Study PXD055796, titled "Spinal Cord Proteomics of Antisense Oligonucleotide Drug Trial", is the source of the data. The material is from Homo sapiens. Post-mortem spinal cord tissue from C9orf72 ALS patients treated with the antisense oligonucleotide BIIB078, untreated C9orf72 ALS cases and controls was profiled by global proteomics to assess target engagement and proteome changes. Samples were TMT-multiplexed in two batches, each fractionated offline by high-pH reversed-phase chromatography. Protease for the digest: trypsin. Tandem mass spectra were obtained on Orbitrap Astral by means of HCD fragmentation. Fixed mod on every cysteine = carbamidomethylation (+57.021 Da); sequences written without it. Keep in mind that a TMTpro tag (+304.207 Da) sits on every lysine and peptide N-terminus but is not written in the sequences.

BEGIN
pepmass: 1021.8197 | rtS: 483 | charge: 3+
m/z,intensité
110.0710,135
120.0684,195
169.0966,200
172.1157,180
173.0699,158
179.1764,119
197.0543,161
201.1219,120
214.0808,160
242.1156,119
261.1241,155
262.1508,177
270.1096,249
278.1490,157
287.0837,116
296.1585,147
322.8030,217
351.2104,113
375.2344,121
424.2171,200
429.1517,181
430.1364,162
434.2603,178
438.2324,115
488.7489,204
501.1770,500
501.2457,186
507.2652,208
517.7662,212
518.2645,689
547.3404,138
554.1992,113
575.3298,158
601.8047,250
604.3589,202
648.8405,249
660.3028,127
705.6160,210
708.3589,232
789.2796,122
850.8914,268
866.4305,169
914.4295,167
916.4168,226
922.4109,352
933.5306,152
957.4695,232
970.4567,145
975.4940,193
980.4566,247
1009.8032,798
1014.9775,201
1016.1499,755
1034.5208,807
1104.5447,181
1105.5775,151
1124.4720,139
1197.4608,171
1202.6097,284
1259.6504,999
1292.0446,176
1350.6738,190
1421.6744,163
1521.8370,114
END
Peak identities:
  262.1508 y(2)
  375.2344 y(3)
  866.4305 y(8)
  1034.5208 y(10)
  517.7662 y(10)^2+
  1105.5775 y(11)
  1202.6097 y(12)
  601.8047 y(12)^2+
  1259.6504 y(13)
  980.4566 y(20)^2+
  434.2603 b(1)
  547.3404 b(2)
  604.3589 b(3)
  975.4940 b(7)
  1104.5447 b(8)
  957.4695 b(7)-18
  1016.1499 p-17^3+
  242.1156 int(SGP)
  270.1096 int(GPD)
  424.2171 int(PAPAS)
  430.1364 int(CGPD)
  501.1770 int(PCGGE)
Best candidate: ELGPCGGEACGPDLSGPAPASGSPYLSR [probable]
Modified residues: only the fixed ones; Precursor mass error: -0.8 ppm; Protein: Serine/threonine-protein kinase LMTK2 (LMTK2, Q8IWU2); Protein's organism: Homo sapiens; Observed mass: 3062.437 Da; Order not shown by the fragments: P4-G7, A9-S15, P19-A20, S21-Y25, S27-R28